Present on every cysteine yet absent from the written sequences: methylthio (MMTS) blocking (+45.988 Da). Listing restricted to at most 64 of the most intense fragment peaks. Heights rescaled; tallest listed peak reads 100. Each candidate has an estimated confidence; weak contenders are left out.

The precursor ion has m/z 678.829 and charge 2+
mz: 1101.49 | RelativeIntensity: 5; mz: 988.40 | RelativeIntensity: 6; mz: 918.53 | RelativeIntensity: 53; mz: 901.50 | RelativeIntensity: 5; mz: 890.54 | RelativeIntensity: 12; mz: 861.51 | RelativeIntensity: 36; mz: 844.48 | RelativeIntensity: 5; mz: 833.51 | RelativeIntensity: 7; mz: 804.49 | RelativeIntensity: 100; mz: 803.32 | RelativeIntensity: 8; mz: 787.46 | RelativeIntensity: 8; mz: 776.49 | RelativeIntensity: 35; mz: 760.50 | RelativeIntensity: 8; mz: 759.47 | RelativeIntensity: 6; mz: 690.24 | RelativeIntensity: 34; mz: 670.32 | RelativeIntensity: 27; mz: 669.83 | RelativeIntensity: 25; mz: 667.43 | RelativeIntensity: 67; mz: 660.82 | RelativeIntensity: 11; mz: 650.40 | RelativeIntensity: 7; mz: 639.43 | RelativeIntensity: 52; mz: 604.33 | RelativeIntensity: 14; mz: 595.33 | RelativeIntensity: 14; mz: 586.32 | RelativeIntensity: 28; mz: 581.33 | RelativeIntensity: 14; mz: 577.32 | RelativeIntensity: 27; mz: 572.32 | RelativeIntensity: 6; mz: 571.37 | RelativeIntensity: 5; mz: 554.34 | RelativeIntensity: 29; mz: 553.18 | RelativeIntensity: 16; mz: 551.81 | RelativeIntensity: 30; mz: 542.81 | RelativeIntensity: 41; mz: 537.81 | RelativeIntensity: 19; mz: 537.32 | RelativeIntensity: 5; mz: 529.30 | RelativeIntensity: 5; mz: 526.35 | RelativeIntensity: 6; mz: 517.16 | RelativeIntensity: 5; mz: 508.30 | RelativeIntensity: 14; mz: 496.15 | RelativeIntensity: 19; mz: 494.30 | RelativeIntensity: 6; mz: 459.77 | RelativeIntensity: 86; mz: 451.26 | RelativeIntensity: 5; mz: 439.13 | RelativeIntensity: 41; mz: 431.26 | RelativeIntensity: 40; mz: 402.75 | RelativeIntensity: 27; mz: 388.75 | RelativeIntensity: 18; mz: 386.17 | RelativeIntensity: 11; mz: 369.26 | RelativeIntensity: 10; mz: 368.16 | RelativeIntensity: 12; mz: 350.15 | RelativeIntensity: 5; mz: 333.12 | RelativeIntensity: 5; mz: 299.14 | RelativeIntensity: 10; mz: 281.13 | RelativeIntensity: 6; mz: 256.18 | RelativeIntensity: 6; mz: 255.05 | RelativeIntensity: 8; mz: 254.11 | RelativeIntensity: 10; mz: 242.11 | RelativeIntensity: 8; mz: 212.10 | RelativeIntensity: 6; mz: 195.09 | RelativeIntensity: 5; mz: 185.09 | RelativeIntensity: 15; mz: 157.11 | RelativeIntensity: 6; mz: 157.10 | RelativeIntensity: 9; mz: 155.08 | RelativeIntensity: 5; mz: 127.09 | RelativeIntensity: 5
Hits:
1. RVLGQLHGGPSSC (very high, 99%)
Molecular formula: C55H93N19O17S2; Calculated monoisotopic mass: 1355.6438 Da; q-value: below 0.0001; Termini: one end was not made by the enzyme
Ion assignments: 255.05 -> y2 +SC, 439.13 -> y4 +PS, 496.15 -> y5 +G, 553.18 -> y6 +G, 690.24 -> y7 +H, 803.32 -> y8 +L, 988.40 -> y10 +GQ, 1101.49 -> y11 +L, 256.18 -> b2 +RV, 369.26 -> b3 +L, 554.34 -> b5 +GQ, 667.43 -> b6 +L, 804.49 -> b7 +H, 402.75 -> b7^2, 861.51 -> b8 +G, 431.26 -> b8^2, 918.53 -> b9 +G, 459.77 -> b9^2, 508.30 -> b10^2 +P, 551.81 -> b11^2 +S, 595.33 -> b12^2 +S, 537.32 -> b5-NH3, 650.40 -> b6-NH3, 787.46 -> b7-NH3, 844.48 -> b8-NH3, 901.50 -> b9-NH3, 451.26 -> b9-NH3^2, 542.81 -> b11-H2O^2, 586.32 -> b12-H2O^2, 526.35 -> a5, 639.43 -> a6, 776.49 -> a7, 833.51 -> a8, 890.54 -> a9, 669.83 -> precursor-H2O^2, 670.32 -> precursor-NH3^2, 127.09 -> int GP-CO, 155.08 -> int GP, 157.10 -> int PS-CO, 185.09 -> int PS, 195.09 -> int HG, 212.10 -> int GGP, 242.11 -> int GPS, 299.14 -> int GGPS

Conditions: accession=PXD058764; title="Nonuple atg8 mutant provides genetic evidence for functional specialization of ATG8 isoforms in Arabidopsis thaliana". Biological source: Arabidopsis thaliana. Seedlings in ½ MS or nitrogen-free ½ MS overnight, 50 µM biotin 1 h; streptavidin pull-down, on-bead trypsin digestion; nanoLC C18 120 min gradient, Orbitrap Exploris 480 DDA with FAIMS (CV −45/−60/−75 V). Experimental condition: strain: Col-0; material: seedlings, 7-day-old; extract: streptavidin pull-down of biotinylated proteins, on-bead trypsin digest. The protease used was trypsin. Fragmentation by HCD; spectra measured on Orbitrap Exploris 480.